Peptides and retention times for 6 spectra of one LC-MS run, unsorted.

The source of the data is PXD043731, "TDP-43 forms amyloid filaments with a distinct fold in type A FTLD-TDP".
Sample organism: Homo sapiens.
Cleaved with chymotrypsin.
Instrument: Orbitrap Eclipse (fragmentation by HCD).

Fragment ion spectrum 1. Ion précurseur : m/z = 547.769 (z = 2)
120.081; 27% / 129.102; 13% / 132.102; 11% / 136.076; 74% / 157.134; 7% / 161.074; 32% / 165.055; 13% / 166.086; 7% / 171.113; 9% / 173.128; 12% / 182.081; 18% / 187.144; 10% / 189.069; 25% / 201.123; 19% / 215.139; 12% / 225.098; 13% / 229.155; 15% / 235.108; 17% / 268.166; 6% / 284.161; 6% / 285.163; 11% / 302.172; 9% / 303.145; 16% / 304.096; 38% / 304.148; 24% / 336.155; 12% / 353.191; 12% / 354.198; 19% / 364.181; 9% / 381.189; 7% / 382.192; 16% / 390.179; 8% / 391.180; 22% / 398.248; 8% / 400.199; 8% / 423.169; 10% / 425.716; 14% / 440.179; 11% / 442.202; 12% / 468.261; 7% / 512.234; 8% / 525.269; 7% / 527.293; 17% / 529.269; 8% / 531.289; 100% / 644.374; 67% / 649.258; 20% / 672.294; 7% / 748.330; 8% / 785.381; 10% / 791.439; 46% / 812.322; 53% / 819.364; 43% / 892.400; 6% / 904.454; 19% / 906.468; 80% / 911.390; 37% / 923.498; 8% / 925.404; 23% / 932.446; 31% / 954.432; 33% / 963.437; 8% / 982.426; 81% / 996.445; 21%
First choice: GMDFIGRDAL
Conf.: confident
Next best: n/a
Peak annotations: 132.102 [y1] | 531.289 [y5] | 644.374 [y6] | 791.439 [y7] | 906.468 [y8] | 189.069 [b2] | 304.096 [b3] | 892.400 [b8] | 963.437 [b9] | 161.074 [a2] | 120.081 [imm F]
RT: 79.5 min

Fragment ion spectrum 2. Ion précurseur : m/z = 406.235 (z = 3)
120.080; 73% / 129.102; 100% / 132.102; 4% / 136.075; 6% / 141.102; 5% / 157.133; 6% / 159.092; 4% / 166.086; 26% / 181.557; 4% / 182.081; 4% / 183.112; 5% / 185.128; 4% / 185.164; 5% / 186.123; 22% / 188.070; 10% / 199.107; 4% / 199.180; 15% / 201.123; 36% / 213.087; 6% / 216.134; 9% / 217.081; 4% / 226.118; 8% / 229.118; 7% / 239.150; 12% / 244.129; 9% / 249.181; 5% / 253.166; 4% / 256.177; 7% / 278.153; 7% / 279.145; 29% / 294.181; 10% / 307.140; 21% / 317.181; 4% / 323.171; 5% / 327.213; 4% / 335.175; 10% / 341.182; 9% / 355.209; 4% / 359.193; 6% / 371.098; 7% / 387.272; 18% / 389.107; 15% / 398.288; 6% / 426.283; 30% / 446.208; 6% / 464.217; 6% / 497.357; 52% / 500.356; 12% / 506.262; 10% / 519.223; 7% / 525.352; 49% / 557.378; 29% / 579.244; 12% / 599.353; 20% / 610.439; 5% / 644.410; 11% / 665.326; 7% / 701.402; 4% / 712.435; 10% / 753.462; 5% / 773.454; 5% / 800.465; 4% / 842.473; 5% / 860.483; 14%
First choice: DIKSESGLRVL
Conf.: confident
Next best: n/a
Peak annotations: 132.102 [y1] | 387.272 [y3] | 500.356 [y4] | 557.378 [y5] | 644.410 [y6] | 773.454 [y7] | 860.483 [y8] | 229.118 [b2] | 842.473 [y8-H2O] | 201.123 [a2]
RT: 56.2 min

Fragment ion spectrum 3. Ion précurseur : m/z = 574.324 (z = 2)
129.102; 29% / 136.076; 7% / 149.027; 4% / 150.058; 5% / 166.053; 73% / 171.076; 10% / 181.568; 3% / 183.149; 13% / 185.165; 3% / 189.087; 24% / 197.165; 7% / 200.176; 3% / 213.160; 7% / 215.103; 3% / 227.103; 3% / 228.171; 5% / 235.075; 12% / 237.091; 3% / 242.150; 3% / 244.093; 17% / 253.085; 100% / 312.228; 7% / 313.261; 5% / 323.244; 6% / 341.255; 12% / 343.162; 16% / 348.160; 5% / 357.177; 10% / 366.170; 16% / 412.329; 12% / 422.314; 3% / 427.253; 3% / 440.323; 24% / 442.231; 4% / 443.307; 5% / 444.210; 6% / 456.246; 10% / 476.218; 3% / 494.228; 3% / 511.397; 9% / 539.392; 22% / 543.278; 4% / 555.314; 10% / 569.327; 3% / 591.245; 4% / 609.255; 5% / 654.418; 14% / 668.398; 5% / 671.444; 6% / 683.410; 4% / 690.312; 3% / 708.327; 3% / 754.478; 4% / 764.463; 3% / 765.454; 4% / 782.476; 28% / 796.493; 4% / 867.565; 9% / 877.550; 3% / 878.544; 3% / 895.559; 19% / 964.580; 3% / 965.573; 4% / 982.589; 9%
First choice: KVLVVDQLSM(ox)
Conf.: confident
Next best: n/a
Peak annotations: 166.053 [y1] | 253.085 [y2] | 366.170 [y3] | 494.228 [y4] | 609.255 [y5] | 708.327 [y6] | 228.171 [b2] | 341.255 [b3] | 440.323 [b4] | 539.392 [b5] | 654.418 [b6] | 782.476 [b7] | 895.559 [b8] | 982.589 [b9] | 189.087 [y2-CH4SO] | 235.075 [y2-H2O] | 348.160 [y3-H2O] | 476.218 [y4-H2O] | 591.245 [y5-H2O] | 690.312 [y6-H2O] | 323.244 [b3-H2O] | 422.314 [b4-H2O] | 764.463 [b7-H2O] | 765.454 [b7-NH3] | 877.550 [b8-H2O] | 964.580 [b9-H2O] | 965.573 [b9-NH3] | 200.176 [a2] | 313.261 [a3] | 412.329 [a4] | 511.397 [a5] | 754.478 [a7] | 867.565 [a8] | 185.165 [int VL-CO] | 213.160 [int VL] | 215.103 [int VD] | 242.150 [int QL] | 244.093 [int DQ] | 312.228 [int VLV] | 343.162 [int VDQ] | 357.177 [int DQL] | 427.253 [int LVVD] | 442.231 [int VVDQ] | 444.210 [int DQLS] | 456.246 [int VDQL]
RT: 53.6 min

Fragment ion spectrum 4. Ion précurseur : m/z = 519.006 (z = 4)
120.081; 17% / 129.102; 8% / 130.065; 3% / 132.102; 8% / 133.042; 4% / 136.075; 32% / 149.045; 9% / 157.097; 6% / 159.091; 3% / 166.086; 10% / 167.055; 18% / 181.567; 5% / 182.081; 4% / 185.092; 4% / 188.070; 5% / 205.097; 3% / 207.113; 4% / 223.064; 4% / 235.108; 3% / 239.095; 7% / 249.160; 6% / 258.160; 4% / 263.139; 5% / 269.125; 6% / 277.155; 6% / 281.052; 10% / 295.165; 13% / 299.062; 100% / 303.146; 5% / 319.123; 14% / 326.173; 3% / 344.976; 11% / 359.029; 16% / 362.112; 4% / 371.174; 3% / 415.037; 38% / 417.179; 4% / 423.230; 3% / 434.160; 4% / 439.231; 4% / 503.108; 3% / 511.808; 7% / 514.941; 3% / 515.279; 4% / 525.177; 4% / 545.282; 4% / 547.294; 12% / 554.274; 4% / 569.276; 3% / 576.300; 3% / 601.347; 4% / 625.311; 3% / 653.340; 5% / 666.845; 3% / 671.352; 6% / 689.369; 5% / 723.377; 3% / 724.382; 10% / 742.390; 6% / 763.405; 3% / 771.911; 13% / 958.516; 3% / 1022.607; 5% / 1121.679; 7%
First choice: C(cam)WSPPLDKMGNSVKGIHF
Conf.: confident
Next best: n/a
Peak annotations: 166.086 [y1] | 303.146 [y2] | 601.347 [y5] | 958.516 [y9] | 545.282 [y10++] | 666.845 [y12++] | 723.377 [y13++] | 771.911 [y14++] | 514.941 [y14+++] | 547.294 [y15+++] | 576.300 [y16+++] | 763.405 [y14-NH3++] | 133.042 [a1] | 319.123 [a2] | 120.081 [imm F] | 159.091 [imm W] | 515.279 [y14+++ M+1]
RT: 95.3 min

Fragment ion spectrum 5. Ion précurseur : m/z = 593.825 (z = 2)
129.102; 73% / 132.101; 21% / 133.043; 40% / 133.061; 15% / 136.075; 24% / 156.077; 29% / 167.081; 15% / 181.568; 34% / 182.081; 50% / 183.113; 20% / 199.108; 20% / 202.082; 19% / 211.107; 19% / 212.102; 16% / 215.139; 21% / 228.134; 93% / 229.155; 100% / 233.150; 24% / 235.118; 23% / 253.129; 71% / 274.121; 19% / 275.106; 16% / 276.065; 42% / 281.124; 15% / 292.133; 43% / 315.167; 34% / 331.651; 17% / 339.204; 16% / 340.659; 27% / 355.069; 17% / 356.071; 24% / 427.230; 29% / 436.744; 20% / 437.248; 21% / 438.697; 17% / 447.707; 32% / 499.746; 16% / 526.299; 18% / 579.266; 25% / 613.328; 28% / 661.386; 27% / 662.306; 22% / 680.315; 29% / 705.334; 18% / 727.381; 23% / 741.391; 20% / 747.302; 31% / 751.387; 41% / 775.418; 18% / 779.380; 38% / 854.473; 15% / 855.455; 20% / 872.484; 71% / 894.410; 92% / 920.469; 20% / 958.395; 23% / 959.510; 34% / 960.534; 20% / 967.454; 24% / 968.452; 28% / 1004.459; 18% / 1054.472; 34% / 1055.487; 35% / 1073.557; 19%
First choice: INSPNSKVNTL
Conf.: confident
Next best: n/a
Peak annotations: 132.101 [y1] | 233.150 [y2] | 661.386 [y6] | 775.418 [y7] | 872.484 [y8] | 436.744 [y8++] | 959.510 [y9] | 1073.557 [y10] | 228.134 [b2] | 315.167 [b3] | 741.391 [b7] | 215.139 [y2-H2O] | 854.473 [y8-H2O] | 855.455 [y8-NH3] | 211.107 [b2-NH3] | 427.230 [int PNSK] | 526.299 [int PNSKV] | 437.248 [y8++ M+1]
RT: 30.3 min

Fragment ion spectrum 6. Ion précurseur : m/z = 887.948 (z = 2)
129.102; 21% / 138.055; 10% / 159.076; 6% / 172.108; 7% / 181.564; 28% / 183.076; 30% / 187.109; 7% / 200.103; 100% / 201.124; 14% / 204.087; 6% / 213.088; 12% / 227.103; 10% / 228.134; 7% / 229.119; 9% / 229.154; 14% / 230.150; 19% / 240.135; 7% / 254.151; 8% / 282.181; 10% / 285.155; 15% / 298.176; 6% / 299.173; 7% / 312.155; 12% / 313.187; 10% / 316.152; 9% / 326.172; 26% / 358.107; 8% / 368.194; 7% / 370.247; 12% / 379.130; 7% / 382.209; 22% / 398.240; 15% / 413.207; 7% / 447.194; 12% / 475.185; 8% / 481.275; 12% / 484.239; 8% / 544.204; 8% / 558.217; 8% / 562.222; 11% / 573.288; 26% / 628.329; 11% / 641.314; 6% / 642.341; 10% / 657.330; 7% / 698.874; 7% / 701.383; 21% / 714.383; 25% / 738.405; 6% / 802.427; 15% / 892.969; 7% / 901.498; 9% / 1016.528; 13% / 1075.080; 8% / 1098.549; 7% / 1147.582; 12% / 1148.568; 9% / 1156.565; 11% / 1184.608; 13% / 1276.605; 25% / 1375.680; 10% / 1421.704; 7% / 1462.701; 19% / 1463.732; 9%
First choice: AQISVEMDVTKPDLSAA
Conf.: confident
Next best: n/a
Peak annotations: 573.288 [y6] | 701.383 [y7] | 802.427 [y8] | 901.498 [y9] | 1016.528 [y10] | 1276.605 [y12] | 1375.680 [y13] | 1462.701 [y14] | 200.103 [b2] | 313.187 [b3] | 628.329 [b6] | 183.076 [b2-NH3] | 382.209 [b4-H2O] | 481.275 [b5-H2O] | 1184.608 [b11-H2O] | 172.108 [a2] | 159.076 [int SA] | 187.109 [int SV] | 201.124 [int IS] | 213.088 [int PD] | 229.119 [int VE] | 230.150 [int TK] | 316.152 [int SVE] | 326.172 [int PDL] | 475.185 [int VEMD] | 484.239 [int PDLSA]
RT: 76.8 min